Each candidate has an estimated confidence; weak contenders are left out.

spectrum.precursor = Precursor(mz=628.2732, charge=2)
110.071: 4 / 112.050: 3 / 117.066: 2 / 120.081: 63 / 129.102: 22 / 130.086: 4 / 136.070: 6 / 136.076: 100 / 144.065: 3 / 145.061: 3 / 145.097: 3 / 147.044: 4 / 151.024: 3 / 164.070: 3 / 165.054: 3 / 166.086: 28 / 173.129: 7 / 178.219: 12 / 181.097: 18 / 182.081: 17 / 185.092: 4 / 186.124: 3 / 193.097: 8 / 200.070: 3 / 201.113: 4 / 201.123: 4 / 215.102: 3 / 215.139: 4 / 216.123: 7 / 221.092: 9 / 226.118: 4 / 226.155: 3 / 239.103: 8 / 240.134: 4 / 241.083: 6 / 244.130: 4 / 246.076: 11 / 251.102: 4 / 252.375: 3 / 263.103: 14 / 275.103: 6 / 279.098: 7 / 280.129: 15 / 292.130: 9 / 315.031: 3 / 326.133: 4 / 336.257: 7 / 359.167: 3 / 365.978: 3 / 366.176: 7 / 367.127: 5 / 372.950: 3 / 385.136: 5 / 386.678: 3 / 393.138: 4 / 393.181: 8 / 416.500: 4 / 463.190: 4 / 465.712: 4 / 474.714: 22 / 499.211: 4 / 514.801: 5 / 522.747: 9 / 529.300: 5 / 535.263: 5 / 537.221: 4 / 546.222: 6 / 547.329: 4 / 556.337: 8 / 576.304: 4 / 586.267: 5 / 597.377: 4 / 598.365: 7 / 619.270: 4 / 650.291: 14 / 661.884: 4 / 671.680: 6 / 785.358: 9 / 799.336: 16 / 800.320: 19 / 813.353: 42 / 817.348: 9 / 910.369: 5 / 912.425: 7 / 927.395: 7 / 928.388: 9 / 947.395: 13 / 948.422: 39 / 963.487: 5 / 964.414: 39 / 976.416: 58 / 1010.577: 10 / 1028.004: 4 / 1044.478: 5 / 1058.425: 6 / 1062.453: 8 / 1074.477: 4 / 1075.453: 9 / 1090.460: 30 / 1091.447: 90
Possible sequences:
1. YQSRDYYNF (prob. 99%)
Elemental formula: C58H74N14O18 | Calculated monoisotopic mass: 1254.5306 Da | Intensity explained: 47% | Bonds covered: 6 of 8 | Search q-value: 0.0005 | Protein match: Androgen receptor (AR, P10275) | Protein positions: 359-367 | Organism: Homo sapiens | Measured neutral mass: 1254.532 Da | Order taken from the database: Y1-Q2, S3-R4
Peak annotations: y1 at 166.086; y2 at 280.129; y7 at 964.414; b2 at 292.130; b4 at 535.263; b5 at 650.291; b6 at 813.353; b7 at 976.416; b8 at 1090.460; y2-17 at 263.103; y7-17 at 947.395; y8-17 at 1075.453; b2-17 at 275.103; b8-17^2 at 537.221; a6 at 785.358; a7 at 948.422; precursor-18^2 at 619.270; int(DY-28) at 251.102; int(DY) at 279.098; int(SRD) at 359.167; immonium F at 120.081; immonium Y at 136.076

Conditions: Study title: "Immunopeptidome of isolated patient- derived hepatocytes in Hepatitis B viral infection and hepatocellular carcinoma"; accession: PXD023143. Organism(s): Homo sapiens. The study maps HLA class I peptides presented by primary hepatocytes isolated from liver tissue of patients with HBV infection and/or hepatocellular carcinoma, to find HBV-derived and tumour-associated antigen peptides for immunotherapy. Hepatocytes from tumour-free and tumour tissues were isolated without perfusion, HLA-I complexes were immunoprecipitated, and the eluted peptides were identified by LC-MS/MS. Sample details: extract: HLA-I bound peptides (immunoprecipitation). The peptides under study were measured in the absence of a protease digestion step. Mass spectrometer: Orbitrap Fusion Lumos. Fragmentation method: HCD.